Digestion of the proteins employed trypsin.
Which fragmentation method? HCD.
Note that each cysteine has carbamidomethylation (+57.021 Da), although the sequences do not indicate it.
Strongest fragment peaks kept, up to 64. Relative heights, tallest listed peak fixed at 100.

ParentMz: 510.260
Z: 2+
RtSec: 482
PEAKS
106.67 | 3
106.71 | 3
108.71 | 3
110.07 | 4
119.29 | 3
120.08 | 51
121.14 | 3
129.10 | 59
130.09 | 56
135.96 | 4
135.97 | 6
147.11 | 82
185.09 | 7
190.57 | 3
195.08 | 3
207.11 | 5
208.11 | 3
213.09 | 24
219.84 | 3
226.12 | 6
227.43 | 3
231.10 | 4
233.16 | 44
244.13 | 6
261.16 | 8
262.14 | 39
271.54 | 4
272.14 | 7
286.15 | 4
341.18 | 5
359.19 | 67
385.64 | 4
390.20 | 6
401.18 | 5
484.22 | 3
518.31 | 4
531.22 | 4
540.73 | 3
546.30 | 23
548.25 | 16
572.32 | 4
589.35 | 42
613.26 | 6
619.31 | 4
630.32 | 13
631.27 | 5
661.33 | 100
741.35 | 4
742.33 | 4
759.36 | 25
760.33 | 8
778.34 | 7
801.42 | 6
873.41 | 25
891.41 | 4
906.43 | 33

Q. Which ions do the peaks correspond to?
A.
- 147.11: y1
- 262.14: y2
- 359.19: y3
- 630.32: y5
- 759.36: y6
- 906.43: y7
- 261.16: b2
- 390.20: b3
- 546.30: b4
- 661.33: b5
- 873.41: b7
- 129.10: y1-H2O
- 130.09: y1-NH3
- 244.13: y2-H2O
- 341.18: y3-H2O
- 742.33: y6-NH3
- 233.16: a2
- 518.31: a4
- 185.09: internal-DP-CO
- 213.09: internal-DP
- 272.14: internal-RD
- 286.15: internal-ER
- 401.18: internal-ERD
- 484.22: internal-RDPD
- 548.25: internal-FERD
- 120.08: imm F

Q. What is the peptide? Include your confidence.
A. LFERDPDK, probability 99%

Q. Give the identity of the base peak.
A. It is b5 at m/z 661.33: the first 5 residues (LFERD), charge 1+.